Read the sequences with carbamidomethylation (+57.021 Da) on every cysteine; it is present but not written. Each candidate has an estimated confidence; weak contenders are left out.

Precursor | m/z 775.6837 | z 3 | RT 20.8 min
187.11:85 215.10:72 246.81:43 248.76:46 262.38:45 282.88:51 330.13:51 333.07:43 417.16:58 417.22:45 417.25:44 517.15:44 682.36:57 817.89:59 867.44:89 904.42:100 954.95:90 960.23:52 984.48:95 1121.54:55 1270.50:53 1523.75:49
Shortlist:
1) VDDSTSSDNSPVHSGASPQPGQR (fairly high, 90%)
Mods: none | Chemical formula: C92H145N31O40 | Bonds covered: 7 of 22 | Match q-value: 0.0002 | Protein match: PPFIA binding protein 2 (PPFIBP2, A0A671V9J5) | Residues: 479-501 | Residues whose order the peaks leave open: V1-D2, S6-V12, S14-S17, P18-R23
Labelled peaks:
y6 682.36
y10 984.48
y11 1121.54
y18^2 904.42
y19^2 954.95
b2 215.10
b3 330.13
b4 417.16
a2 187.11

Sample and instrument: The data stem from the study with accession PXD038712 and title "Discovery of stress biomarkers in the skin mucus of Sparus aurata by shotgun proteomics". The sample was prepared from Sparus aurata. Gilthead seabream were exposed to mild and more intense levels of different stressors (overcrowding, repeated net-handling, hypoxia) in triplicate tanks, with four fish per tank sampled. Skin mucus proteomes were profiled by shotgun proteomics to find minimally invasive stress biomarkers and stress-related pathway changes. Recorded for this sample: material: skin mucus; treatment: hypoxia. The digest was prepared with trypsin. Tandem mass spectra were obtained on Q Exactive.